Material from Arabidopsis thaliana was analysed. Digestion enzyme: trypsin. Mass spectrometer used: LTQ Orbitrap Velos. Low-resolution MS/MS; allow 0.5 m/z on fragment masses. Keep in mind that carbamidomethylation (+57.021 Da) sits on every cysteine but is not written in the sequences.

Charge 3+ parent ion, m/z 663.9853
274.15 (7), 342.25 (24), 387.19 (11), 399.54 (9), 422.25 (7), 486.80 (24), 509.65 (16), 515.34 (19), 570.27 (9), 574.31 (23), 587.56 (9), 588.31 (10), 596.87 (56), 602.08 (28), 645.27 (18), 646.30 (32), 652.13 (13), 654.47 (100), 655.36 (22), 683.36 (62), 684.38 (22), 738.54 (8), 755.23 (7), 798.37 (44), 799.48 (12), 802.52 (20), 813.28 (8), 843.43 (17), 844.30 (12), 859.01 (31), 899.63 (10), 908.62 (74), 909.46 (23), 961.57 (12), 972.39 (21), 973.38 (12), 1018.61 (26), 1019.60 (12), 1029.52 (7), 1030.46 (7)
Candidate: RSNPDSWEGYDPAQLVR [99%]
Formula: C86H128N26O29; Precursor mass error: +0.0 ppm; Share of listed intensity explained: 81%; Bonds covered: 10 of 16; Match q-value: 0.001; Measured neutral mass: 1988.934 Da; Order taken from the database: R1-D5, S6-W7, P12-A13
Identified fragments: 654.47 is b11^2; 908.62 is b16^2; 683.36 is y6; 596.87 is b10^2; 798.37 is y7; 859.01 is b15^2; 1018.61 is y9; 486.80 is b8^2; 342.25 is y6^2; 574.31 is y10^2; 684.38 is y6 M+1; 972.39 is b8; 802.52 is b14^2; 515.34 is y4 or b9^2; 645.27 is b11-H2O^2; 843.43 is b7; 509.65 is y9^2; 799.48 is y7 M+1; 961.57 is y8; 1019.60 is y9 M+1; 973.38 is b8 M+1; 844.30 is b7 M+1; 387.19 is y3; 899.63 is b16-H2O^2; 570.27 is b5; 738.54 is b13^2; 274.15 is y2; 422.25 is b7^2; 1029.52 is b9